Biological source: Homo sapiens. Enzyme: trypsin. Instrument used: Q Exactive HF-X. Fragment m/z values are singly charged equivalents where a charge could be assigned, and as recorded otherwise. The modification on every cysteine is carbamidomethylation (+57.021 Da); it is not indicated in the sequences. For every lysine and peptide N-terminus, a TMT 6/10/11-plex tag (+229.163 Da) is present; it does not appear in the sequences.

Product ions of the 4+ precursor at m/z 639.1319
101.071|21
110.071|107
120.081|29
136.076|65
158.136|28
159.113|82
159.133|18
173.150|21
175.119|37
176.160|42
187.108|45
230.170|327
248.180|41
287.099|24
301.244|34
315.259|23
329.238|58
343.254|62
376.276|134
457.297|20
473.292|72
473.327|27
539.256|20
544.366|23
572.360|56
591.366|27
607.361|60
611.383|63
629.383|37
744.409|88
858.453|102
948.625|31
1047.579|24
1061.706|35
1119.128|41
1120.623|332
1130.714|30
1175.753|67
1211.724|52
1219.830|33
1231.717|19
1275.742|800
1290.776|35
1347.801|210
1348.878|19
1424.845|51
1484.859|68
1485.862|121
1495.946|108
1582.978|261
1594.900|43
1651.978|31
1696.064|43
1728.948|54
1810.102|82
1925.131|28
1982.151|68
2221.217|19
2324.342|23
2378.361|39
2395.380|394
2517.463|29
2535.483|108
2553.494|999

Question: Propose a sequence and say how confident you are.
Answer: VSGVGN[Deamidated]NISFEEKKK 0.98

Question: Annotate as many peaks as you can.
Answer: 2553.494 -> precursor; 230.170 -> whole tag; 1582.978 -> y7; 376.276 -> y1; 1495.946 -> y6; 858.453 -> b7; 744.409 -> b6; 1810.102 -> y9; 473.292 -> b3; 1982.151 -> y11; 329.238 -> b1; 572.360 -> b4; 1696.064 -> y8; 629.383 -> b5; 301.244 -> a1; 1219.830 -> y4; 120.081 -> imm. F; 1925.131 -> y10; 287.099 -> int. GN[Deamidated]N; 544.366 -> a4; 1348.878 -> y5

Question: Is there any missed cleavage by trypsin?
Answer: 2; cleavage was missed after K13 and K14.